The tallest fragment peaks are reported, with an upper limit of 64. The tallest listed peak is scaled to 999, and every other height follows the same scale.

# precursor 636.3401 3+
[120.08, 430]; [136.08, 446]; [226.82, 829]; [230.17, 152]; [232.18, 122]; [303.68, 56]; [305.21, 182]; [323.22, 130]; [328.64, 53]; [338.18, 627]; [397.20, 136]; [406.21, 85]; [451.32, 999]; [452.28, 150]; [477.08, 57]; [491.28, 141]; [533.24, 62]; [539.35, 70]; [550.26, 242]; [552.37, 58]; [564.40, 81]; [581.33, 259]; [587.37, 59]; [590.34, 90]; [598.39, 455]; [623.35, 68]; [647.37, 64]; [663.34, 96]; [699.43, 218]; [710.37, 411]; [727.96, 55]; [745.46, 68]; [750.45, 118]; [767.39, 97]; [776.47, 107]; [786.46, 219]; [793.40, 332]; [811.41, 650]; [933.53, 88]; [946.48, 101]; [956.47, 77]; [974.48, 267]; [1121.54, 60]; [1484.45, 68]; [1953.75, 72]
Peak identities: [(451.32, "y1"), (598.39, "y2"), (699.43, "y3"), (786.46, "y4"), (933.53, "y5"), (452.28, "b1"), (581.33, "b2"), (710.37, "b3"), (811.41, "b4"), (974.48, "b5"), (1121.54, "b6"), (793.40, "b4-18"), (956.47, "b5-18"), (946.48, "a5"), (120.08, "F immonium"), (136.08, "Y immonium"), (305.21, "cleaved tag")]
Peptide: [TMTpro]-FEQ[Deamidated]TYFSTFK[TMTpro] - firm, 99%
Molecular formula: C79[13C]14H133N13[15N]4O25; Mass error: -1.3 ppm; Share of listed intensity explained: 58%; Cleavages seen: 9 of 9; Precursor neutral mass: 1905.998 Da; Order not shown by the fragments: none

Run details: The protease used was trypsin. MS/MS acquired on Orbitrap Fusion Lumos.